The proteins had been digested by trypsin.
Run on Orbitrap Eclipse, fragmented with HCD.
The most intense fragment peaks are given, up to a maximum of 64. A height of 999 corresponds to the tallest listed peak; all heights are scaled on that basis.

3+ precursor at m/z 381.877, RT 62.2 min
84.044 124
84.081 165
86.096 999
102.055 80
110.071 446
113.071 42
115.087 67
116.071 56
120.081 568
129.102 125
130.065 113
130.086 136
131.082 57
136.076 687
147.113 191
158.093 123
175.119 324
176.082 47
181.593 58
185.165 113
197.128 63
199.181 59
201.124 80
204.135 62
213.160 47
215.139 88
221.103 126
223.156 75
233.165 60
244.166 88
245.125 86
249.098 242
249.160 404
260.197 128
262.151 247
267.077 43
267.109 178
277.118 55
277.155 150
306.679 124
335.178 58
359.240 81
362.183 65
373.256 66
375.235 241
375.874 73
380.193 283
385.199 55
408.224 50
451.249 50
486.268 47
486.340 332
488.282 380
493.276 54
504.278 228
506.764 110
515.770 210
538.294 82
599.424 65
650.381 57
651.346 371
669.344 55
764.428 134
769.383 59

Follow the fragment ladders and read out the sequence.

The precursor at m/z 381.877 with charge 3+ has a neutral mass of 1142.609 Da.

Take water plus a proton (19.018) as the start and read the y series from the C-terminus:
y1 175.119: +156.101 = R
y2 262.151: +87.032 = S
y3 375.235: +113.084 = L/I
y4 504.278: +129.043 = E
y5 651.346: +147.068 = F
y6 764.428: +113.082 = L/I
From the final y ion to the full peptide (MH+): 379.19 = a stretch of undetermined residues

The b series goes from the N-terminus, and its starting value is a proton (1.007):
b? 380.193: +379.186 = a stretch of undetermined residues
b? 493.276: +113.083 = L/I
b? 769.383: +276.107 = a gap (could be E + F, in either order)
From the final b ion to the full peptide (MH+, water subtracted): 356.22 = a stretch of undetermined residues

Result: [gap 379.186]LFELSR, incomplete where a mass is shown. Leu and Ile weigh the same, so both are written L.

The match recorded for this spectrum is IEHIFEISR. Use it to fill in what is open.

- IEH: calculated 379.186, observed 379.186
The whole peptide comes to 1142.608 Da, against 1142.609 measured.

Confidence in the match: 0.99
What each peak is:
- immonium L/I, 86.10
- immonium F, 120.08
- immonium H, 110.07
- y5, 651.35
- y1, 175.12
- b3, 380.19
- y2, 262.15
- EH-H2O internal, 249.10
- y3, 375.24
- y4, 504.28
- y8++, 515.77
- EH internal, 267.11
- y6, 764.43
- immonium E-H2O, 84.04
- y1-NH3, 158.09
- y8-H2O++, 506.76
- a2, 215.14
- y2-NH3, 245.13
- immonium E, 102.06
- IS internal, 201.12
- precursor-H2O+++, 375.87
- b3-H2O, 362.18
- b6, 769.38
- b3-H2O++, 181.59
- FE internal, 277.12
- b6++, 385.20
- b4, 493.28
- y7++, 451.25
- y4-H2O, 486.27